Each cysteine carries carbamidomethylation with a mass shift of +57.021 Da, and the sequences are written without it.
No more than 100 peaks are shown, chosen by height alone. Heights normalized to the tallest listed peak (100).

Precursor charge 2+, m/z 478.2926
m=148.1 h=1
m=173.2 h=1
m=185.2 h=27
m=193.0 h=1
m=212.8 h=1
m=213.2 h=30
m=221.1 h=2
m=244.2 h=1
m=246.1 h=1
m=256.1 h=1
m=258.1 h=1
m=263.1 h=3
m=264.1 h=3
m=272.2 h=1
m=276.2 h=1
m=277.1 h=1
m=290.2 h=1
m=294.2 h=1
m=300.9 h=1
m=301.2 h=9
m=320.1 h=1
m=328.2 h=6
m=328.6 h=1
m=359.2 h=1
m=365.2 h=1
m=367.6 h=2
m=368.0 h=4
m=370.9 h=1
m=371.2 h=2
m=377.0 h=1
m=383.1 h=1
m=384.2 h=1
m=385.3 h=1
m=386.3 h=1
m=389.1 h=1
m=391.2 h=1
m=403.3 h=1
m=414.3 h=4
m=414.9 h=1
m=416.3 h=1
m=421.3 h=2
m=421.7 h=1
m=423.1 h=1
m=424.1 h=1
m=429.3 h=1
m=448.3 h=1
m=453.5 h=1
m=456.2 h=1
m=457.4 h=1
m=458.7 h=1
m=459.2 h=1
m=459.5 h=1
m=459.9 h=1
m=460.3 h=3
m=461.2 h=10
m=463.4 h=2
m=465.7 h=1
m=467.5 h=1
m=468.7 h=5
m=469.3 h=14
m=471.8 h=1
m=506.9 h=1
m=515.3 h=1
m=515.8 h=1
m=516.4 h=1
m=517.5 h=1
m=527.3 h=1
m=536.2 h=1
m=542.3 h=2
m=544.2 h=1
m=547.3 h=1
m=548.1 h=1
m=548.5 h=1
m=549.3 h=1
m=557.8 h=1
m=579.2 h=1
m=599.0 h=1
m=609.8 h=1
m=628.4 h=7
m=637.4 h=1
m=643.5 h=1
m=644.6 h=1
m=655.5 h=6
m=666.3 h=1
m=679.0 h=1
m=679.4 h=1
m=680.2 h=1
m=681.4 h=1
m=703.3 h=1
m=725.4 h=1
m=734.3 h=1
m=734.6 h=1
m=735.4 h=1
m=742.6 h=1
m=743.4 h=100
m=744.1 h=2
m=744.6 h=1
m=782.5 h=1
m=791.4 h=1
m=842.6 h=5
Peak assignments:
  301.2 y3
  414.3 y4
  264.1 y5++
  628.4 y6
  743.4 y7
  842.6 y8
  213.2 b2
  328.2 b3
  542.3 b5
  655.5 b6
  185.2 a2
  469.3 parent-H2O++
Suggested sequence: LVDTLLGPK
Confidence in the match: 99%
Mods: none; Theoretical neutral mass: 954.5750 Da; Mass error: -4.5 ppm; Bond coverage: 6 of 8; Taxon: Prymnesium parvum; Measured neutral mass: 954.571 Da; Order not fixed by the main ion series: G7-K9

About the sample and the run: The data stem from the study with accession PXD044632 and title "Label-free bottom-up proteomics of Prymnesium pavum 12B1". The sample was prepared from Prymnesium parvum. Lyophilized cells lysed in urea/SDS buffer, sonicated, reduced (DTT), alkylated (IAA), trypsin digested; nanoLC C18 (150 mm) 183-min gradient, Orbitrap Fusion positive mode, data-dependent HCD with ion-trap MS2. The sample: strain: 12B1; material: lyophilized cell pellet; extract: tryptic peptides (urea/SDS lysate). enzyme=trypsin. MS instrument: Orbitrap Fusion | fragmentation: CID. Fragment masses are of low resolution, good to about 0.5 m/z.